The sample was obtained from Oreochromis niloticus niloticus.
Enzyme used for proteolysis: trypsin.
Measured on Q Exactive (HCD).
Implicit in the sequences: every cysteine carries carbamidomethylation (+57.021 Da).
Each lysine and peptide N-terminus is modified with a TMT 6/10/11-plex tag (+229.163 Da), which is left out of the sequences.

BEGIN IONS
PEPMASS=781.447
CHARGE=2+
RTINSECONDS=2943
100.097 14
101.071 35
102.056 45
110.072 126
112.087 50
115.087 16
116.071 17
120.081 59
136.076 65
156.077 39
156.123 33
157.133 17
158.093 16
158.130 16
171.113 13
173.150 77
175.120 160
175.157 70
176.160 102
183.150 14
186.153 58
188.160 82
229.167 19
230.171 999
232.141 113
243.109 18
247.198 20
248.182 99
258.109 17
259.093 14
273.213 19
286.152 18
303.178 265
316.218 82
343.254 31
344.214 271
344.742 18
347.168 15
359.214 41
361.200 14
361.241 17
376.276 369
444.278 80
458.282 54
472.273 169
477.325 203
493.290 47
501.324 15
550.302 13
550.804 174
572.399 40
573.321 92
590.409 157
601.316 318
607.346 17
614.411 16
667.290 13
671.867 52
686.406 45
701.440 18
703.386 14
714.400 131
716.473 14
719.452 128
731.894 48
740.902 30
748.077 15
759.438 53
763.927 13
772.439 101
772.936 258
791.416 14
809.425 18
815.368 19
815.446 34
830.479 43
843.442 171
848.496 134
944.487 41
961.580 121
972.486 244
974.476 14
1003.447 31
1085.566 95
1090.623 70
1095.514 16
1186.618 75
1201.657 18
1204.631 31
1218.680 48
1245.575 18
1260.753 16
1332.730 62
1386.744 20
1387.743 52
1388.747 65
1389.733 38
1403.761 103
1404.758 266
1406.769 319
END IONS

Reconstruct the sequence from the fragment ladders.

The precursor, m/z 781.447 with charge state 2+, has neutral mass 1560.879 Da.

y series, reading in from the C-terminus, initial value water plus a proton (19.018):
y1 376.276: +357.258 = K(+229.16)
y2 477.325: +101.049 = T
y3 590.409: +113.084 = L/I
y4 719.452: +129.043 = E
y5 848.496: +129.044 = E
y6 961.580: +113.084 = L/I
y7 1090.623: +129.043 = E
y8 1218.680: +128.057 = Q
Intact peptide (MH+) less the final y ion: 343.21 = N with the terminal +229.16

The b-ion series, read from the N-terminus, with a start of 1.007 (one proton):
b1 344.214: +343.207 = N with the terminal +229.16
b2 472.273: +128.059 = Q
b3 601.316: +129.043 = E
b4 714.400: +113.084 = L/I
b5 843.442: +129.042 = E
b6 972.486: +129.044 = E
b7 1085.566: +113.080 = L/I
b8 1186.618: +101.052 = T
Taking water and the last b ion from MH+ leaves 357.26 = K(+229.16)

The peptide matched here is NQEIEELTK; its mass is calculated as 1560.876 Da. Caveat: nothing in these steps tells L from I.

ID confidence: 99%
Matched peaks: {"230.171": "cleaved tag", "376.276": "y1", "601.316": "b3", "344.214": "b1", "772.936": "p-NH3 2+", "972.486": "b6", "477.325": "y2", "843.442": "b5", "472.273": "b2", "590.409": "y3", "848.496": "y5", "714.400": "b4", "719.452": "y4", "961.580": "y6", "772.439": "p-H2O 2+", "1085.566": "b7", "573.321": "a3", "316.218": "a1", "444.278": "a2", "1186.618": "b8", "1090.623": "y7", "1218.680": "y8", "102.056": "imm E", "686.406": "a4", "830.479": "y5-H2O", "944.487": "a6", "572.399": "y3-H2O", "101.071": "imm Q", "815.446": "a5", "1201.657": "y8-NH3", "701.440": "y4-H2O", "258.109": "QE internal", "259.093": "EE internal"}